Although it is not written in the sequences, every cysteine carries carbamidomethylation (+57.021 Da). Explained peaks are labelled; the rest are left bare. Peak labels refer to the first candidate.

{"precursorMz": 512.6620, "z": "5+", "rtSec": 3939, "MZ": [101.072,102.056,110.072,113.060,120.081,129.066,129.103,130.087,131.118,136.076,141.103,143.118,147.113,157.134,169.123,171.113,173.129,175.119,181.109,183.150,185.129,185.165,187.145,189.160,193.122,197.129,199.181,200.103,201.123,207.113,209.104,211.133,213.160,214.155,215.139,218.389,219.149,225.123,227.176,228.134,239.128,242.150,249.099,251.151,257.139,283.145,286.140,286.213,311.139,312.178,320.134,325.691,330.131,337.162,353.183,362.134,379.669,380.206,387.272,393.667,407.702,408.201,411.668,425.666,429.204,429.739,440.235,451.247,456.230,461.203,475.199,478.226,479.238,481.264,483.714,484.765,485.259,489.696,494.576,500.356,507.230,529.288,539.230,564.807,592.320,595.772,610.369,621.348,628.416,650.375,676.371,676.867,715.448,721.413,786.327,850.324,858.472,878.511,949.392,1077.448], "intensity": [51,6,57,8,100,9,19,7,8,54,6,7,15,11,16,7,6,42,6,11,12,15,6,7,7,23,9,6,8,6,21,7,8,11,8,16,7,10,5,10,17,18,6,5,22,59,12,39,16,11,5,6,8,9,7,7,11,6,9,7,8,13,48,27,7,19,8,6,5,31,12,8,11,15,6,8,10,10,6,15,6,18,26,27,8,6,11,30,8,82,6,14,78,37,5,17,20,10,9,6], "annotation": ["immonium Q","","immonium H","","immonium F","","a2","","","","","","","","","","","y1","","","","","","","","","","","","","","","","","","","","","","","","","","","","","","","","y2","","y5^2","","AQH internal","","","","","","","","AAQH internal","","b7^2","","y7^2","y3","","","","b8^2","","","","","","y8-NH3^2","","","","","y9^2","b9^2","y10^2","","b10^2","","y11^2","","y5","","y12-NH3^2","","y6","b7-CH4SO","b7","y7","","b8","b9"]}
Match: VGDHM(ox)M(ox)FVQLQLAAQHAPLQHR
Confidence in the match: firm
Elemental formula: C111H175N35O31S2
Intensity explained: 42%
Bonds covered: 13 of 21
Precursor neutral mass: 2558.274 Da

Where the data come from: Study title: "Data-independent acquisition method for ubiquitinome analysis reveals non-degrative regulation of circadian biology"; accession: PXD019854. Source organism: Homo sapiens. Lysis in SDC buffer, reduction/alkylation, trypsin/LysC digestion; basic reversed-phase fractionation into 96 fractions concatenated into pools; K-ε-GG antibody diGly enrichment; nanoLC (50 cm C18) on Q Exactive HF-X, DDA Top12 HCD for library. Sample conditions: strain: U2OS; material: cells; treatment: MG132 (proteasome inhibitor); dose: 10 µM; time: 4 h; medium: DMEM with 10% fetal bovine serum; extract: diGly (K-ε-GG) antibody enrichment; fraction: pool P2. Digestion was done with trypsin. Peptides were fragmented with HCD.